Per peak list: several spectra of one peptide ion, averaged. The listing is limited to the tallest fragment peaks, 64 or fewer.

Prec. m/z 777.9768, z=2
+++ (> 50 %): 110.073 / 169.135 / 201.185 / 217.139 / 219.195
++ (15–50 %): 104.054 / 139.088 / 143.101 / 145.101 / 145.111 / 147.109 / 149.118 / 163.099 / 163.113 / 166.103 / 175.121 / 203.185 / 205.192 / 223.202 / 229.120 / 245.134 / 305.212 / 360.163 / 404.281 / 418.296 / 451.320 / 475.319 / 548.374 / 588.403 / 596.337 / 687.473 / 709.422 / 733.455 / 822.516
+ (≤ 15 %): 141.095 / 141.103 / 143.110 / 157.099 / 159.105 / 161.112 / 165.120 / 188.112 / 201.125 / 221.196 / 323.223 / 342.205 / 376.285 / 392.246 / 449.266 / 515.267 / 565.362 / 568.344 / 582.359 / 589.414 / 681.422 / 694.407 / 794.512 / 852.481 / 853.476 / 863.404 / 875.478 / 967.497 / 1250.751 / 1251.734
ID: [iTRAQ8plex]-SGFLIPNAK[iTRAQ8plex] - 98%
Elemental formula: C58[13C]14H119N17[15N]2O18; Calculated mass: 1553.9391 Da; Explained intensity: 17%; Bonds covered: 6 of 8
Assigned peaks: 451.32: y1, 733.46: y4, 582.36: y8(2+), 392.25: b1, 449.27: b2, 596.34: b3, 709.42: b4, 568.34: a3, 681.42: a4, 305.21: tag ion

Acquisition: Species: Escherichia coli. Ion dissociation was performed by HCD.